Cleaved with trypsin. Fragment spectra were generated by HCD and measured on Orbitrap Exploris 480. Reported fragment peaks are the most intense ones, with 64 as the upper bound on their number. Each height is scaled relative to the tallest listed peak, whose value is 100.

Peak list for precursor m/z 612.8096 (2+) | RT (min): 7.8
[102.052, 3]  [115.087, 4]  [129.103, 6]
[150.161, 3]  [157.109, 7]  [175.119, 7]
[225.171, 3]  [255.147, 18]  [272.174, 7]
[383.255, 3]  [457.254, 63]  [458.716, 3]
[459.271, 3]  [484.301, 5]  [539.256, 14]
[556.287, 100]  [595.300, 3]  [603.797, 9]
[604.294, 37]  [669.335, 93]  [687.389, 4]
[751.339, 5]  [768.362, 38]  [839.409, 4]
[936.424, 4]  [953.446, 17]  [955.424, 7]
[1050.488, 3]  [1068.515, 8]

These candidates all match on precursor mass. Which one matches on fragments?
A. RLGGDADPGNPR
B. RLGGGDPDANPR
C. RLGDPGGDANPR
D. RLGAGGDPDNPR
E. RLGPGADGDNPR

Option: B; peptide: RLGGGDPDANPR.

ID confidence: almost certain
Fragment matches:
y1 175.119
y2 272.174
y4 457.254
y6 669.335
y10 955.424
y11 1068.515
b6 556.287
b8 768.362
b9 839.409
b10 953.446
b11 1050.488
y1-H2O 157.109
y2-NH3 255.147
b6-NH3 539.256
b8-NH3 751.339
b10-NH3 936.424
precursor-H2O++ 603.797
precursor-NH3++ 604.294